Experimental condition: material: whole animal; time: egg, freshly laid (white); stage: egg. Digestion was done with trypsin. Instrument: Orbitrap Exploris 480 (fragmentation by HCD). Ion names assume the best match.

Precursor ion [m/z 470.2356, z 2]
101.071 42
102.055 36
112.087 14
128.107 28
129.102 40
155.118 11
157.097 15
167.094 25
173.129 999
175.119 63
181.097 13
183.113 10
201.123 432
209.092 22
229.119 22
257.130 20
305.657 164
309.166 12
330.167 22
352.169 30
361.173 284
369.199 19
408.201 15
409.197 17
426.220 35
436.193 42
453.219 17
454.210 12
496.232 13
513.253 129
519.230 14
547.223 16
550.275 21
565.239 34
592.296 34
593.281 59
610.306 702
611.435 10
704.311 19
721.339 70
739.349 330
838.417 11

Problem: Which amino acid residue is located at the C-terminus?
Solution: Arginine, i.e. R.

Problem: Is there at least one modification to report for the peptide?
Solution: Yes, it bears carbamidomethylation on H7.

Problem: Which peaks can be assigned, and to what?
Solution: y1 (175.12), y2 (369.20), y3 (426.22), y4 (513.25), y4(2+) (257.13), y5 (610.31), y5(2+) (305.66), y6 (739.35), y7 (838.42), b2 (201.12), b3 (330.17), y3-17 (409.20), y5-18 (592.30), y5-17 (593.28), y6-18 (721.34), y6-18(2+) (361.17), b2-18 (183.11), a2 (173.13), internal VE (229.12), internal PSGH(cam) (436.19), imm E (102.06), imm R-17 (112.09)

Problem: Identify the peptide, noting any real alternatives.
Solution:
1. TVEPSGH(cam)R 0.90